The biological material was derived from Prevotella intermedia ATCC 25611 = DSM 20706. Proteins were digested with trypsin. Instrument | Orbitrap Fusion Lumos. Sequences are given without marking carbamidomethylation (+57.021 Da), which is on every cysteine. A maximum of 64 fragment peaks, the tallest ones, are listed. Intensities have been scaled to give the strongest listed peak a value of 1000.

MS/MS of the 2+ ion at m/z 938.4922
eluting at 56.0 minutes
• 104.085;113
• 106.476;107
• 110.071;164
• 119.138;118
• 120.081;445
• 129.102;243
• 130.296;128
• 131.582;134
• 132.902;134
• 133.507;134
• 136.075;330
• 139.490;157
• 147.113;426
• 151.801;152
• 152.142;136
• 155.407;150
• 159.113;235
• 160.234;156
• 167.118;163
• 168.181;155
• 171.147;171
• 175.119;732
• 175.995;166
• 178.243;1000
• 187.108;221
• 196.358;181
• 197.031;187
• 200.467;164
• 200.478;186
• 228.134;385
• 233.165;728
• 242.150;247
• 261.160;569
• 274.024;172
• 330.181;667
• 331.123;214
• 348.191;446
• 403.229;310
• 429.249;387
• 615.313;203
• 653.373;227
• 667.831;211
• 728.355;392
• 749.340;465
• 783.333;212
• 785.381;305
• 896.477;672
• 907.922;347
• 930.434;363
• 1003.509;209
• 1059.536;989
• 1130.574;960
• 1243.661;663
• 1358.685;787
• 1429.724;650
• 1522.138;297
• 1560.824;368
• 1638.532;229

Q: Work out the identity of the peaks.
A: 110.071 [H immonium]; 120.081 [F immonium]; 136.075 [Y immonium]; 159.113 [SV-CO internal]; 175.119 [y(1)+]; 187.108 [SV internal]; 233.165 [a(2)+]; 261.160 [b(2)+]; 330.181 [b(3)-H2O+]; 348.191 [b(3)+]; 403.229 [y(3)+]; 429.249 [b(4)-H2O+]; 615.313 [b(6)-H2O+]; 653.373 [y(5)+]; 896.477 [y(7)+]; 1059.536 [y(8)+]; 1130.574 [y(9)+]; 1243.661 [y(10)+]; 1358.685 [y(11)+]; 1429.724 [y(12)+]

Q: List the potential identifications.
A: FLSVADLAYGWHILDR
Confidence: almost certain, 99%

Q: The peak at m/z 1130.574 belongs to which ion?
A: For m/z 1130.574, the assignment is y(9)+: the last 9 residues (AYGWHILDR), charge 1+.